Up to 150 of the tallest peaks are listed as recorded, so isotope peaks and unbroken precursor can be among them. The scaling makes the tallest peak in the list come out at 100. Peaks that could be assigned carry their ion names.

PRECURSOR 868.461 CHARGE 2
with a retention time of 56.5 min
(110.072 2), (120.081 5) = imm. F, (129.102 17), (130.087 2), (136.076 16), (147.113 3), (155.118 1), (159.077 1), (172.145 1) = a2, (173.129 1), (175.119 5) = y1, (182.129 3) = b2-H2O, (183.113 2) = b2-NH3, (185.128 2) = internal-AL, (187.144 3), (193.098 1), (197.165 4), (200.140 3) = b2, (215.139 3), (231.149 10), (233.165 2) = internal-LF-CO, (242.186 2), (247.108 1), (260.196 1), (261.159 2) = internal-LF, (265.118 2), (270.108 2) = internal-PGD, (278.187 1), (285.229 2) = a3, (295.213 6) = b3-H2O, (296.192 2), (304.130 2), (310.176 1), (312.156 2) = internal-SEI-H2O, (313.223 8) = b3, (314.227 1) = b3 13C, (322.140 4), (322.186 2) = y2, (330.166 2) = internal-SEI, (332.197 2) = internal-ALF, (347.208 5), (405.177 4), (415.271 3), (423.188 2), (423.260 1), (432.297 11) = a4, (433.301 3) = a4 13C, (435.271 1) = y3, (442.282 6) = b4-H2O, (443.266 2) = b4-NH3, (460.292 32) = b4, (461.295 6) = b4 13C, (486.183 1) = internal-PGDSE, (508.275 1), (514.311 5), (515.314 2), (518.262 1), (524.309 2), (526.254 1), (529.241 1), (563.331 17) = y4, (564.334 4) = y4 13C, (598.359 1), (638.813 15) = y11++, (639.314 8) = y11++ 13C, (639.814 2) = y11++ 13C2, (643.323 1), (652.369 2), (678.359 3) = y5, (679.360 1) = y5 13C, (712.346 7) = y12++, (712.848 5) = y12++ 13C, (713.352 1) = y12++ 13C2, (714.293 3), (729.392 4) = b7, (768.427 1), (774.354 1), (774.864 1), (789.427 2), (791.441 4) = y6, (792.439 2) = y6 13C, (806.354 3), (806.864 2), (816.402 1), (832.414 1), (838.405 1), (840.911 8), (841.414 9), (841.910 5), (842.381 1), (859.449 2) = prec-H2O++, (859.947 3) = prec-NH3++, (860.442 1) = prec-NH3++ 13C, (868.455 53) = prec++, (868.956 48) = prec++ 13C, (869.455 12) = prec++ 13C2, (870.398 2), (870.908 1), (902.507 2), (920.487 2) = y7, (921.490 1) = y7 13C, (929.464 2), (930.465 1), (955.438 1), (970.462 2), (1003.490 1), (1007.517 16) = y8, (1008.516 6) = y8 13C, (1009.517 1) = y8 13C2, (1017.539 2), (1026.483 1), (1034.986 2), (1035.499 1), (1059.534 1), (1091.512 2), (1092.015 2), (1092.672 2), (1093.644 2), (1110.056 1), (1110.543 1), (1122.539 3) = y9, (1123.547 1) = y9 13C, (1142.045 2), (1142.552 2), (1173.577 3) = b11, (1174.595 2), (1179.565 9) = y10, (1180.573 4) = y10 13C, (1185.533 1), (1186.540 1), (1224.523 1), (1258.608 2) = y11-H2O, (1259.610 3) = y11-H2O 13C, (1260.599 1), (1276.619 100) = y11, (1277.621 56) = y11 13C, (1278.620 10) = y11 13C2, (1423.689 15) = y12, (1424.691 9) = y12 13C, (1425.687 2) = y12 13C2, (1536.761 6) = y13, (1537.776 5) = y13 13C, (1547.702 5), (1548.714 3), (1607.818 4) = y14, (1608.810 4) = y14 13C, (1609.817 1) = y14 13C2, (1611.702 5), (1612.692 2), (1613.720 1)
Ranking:
- KALFPGDSEIDQLFR	near certain, 99%
Intensity explained: 73%
Source protein: Cyclin-dependent kinase 3 (CDK3, Q00526)
Position in protein: 200-214
Species: Homo sapiens
Neutral mass: 1734.907 Da
Stretches of unproven order: none

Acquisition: Material from Homo sapiens was analysed. Digest: trypsin. For these spectra the fragmentation method was HCD.